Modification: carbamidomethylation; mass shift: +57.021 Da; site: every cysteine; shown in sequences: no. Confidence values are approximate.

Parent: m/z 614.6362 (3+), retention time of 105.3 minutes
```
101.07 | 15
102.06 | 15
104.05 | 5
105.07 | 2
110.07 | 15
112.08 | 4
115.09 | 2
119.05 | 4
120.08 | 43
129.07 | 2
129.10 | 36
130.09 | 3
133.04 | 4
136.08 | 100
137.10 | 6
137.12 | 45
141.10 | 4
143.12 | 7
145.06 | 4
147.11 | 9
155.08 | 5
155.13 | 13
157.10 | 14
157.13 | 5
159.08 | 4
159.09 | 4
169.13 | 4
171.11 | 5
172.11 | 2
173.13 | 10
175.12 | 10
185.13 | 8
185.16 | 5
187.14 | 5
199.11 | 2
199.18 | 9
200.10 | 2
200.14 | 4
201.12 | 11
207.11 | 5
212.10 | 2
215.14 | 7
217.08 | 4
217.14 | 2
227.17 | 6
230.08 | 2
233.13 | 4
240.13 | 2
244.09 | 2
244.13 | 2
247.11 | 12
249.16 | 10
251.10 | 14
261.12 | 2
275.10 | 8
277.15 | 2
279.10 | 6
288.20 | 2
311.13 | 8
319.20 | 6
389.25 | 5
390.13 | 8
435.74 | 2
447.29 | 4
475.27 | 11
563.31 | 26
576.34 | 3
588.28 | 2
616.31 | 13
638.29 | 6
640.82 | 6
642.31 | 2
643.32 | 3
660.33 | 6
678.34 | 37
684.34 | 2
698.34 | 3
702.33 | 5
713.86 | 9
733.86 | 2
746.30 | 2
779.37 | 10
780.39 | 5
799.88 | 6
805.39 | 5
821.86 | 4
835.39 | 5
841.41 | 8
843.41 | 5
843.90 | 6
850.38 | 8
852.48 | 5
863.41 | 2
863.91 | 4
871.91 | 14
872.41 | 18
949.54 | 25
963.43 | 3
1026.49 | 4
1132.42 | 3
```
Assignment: VGSGDTNN(+0.98)FPYLEKTAK [50%]; or VGSGDTN(+0.98)NFPYLEKTAK [50%]
Organism: Homo sapiens
Peaks accounted for, assuming the first: imm Y at 136.08; imm F at 120.08; a2 at 129.10; y8 at 949.54; imm E at 102.06; y16^2+ at 871.91; b2 at 157.10; y8^2+ at 475.27; y2-NH3 at 201.12; y1 at 147.11; y12^2+ at 713.86; y3 at 319.20; y14^2+ at 799.88; y15^2+ at 843.41; y7 at 852.48; y4 at 447.29; y2-H2O at 200.14; y16-NH3^2+ isotope at 863.91; y5 at 576.34; y1-NH3 at 130.09; b8 at 746.30; y16-NH3^2+ at 863.41; b3 at 244.13

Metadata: Sample species: Homo sapiens. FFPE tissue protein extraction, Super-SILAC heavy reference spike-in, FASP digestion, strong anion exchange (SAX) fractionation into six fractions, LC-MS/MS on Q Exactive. Sample details: material: prostate tissue (FFPE radical prostatectomy); extract: whole cell protein extract, SAX fractionated; method: Super-SILAC spike-in reference, Q Exactive. The digesting enzyme was trypsin. For these spectra the fragmentation method was HCD.